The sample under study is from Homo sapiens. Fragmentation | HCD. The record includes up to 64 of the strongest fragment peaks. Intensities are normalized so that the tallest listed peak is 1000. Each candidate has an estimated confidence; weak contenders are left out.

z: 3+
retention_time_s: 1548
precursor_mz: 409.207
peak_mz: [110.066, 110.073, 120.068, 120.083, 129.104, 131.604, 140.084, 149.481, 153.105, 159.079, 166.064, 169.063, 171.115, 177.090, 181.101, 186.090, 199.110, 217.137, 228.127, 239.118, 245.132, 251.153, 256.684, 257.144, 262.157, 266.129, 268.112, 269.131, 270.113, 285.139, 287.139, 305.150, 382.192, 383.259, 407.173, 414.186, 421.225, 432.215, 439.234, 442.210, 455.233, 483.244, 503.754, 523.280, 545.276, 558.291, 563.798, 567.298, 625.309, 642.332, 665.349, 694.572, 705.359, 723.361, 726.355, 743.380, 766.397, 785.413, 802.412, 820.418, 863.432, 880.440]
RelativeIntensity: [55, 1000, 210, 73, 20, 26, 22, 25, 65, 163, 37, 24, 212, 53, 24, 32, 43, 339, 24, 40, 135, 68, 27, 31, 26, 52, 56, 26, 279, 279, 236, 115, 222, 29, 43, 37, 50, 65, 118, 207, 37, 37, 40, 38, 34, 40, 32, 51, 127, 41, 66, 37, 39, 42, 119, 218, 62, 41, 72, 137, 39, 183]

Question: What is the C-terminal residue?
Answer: T (threonine).

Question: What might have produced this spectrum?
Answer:
#1 TPFHTSLHQGT - very high, 99%

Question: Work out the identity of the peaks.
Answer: {"imm H": 110.07, "y1": 120.07, "imm F": 120.08, "y2-H2O": 159.08, "a2": 171.12, "y2": 177.09, "b2-H2O": 181.10, "int(QG)": 186.09, "b2": 199.11, "int(PF-CO)": 217.14, "int(HT)": 239.12, "int(PF)": 245.13, "int(LH)": 251.15, "int(FH-CO)": 257.14, "int(HQ)": 266.13, "int(FH)": 285.14, "y3-H2O": 287.14, "y3": 305.15, "int(PFH)": 382.19, "y8-NH3²⁺": 432.22, "int(HTSL)": 439.23, "y4": 442.21, "b4": 483.24, "y6-NH3": 625.31, "y6": 642.33, "y7-NH3": 726.36, "y7": 743.38, "b7-H2O": 766.40, "y8": 880.44}